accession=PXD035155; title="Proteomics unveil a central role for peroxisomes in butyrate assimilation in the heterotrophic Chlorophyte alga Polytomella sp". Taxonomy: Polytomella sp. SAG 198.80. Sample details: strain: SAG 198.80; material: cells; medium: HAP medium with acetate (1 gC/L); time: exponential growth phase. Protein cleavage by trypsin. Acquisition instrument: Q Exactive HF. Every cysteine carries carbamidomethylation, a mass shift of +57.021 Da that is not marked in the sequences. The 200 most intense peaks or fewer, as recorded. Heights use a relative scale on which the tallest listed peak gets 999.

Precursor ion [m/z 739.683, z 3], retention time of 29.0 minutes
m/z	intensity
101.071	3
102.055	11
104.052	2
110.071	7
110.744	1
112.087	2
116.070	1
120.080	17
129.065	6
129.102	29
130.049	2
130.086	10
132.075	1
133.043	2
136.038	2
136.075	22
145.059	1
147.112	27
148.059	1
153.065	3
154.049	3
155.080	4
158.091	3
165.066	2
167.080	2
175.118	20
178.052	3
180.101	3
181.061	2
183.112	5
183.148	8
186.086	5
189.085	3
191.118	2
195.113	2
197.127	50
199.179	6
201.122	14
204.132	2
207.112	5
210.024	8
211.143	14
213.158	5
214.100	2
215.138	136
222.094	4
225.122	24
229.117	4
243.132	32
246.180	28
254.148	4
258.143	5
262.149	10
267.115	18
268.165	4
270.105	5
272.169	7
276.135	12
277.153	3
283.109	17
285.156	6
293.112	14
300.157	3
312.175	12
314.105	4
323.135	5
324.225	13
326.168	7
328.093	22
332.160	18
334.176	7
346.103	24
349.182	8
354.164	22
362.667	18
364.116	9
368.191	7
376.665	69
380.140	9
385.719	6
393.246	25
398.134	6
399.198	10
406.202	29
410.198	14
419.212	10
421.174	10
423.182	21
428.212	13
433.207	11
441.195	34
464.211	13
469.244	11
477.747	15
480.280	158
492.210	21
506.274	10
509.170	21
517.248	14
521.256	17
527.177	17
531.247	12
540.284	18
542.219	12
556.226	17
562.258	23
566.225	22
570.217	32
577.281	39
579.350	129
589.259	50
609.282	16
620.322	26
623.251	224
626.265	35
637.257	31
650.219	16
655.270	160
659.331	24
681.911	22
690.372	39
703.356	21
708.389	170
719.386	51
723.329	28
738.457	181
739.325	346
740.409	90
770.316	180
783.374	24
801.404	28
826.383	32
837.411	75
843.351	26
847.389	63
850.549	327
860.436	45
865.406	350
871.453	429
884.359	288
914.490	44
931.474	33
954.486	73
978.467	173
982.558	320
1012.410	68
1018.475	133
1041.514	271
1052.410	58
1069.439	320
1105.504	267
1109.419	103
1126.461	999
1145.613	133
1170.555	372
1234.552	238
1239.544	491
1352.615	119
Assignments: 175.118 y1, 262.149 y2, 349.182 y3, 406.202 y4, 566.225 y5, 623.251 y6, 770.316 y7, 884.359 y8, 1012.410 y9, 1069.439 y10, 1126.461 y11, 1239.544 y12, 1352.615 y13, 276.135 b2, 492.210 b4, 655.270 b5, 376.665 b6^2, 865.406 b7, 433.207 b7^2, 158.091 y1-NH3, 1052.410 y10-NH3, 428.212 b4-CH4SO, 637.257 b5-H2O, 801.404 b7-CH4SO, 847.389 b7-H2O, 914.490 b8-CH4SO, 464.211 a4, 837.411 a7, 145.059 internal GS, 183.148 internal PI-CO, 186.086 internal GQ, 211.143 internal PI, 324.225 internal PII, 380.140 internal TDY, 101.071 immonium Q, 104.052 immonium M, 112.087 immonium R-NH3, 120.080 immonium F, 133.043 immonium C(cam), 136.075 immonium Y
Ranked matches:
- M[+15.9949]KTDYPIIIGGQNFGCGSSR (99%)
Formula: C94H149N27O31S2; Explained intensity: 41%; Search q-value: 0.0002; Protein match: 3-isopropylmalate dehydratase (A6XGU6); Precursor neutral mass: 2216.027 Da
Further peaks fit a co-eluting peptide: EIESM[+15.9949]YEVSFVK (2+), giving 147.112 y1, 243.132 b2, 246.180 y2, 393.246 y3, 480.280 y4, 579.350 y5, 708.389 y6, 871.453 y7, 1234.552 y10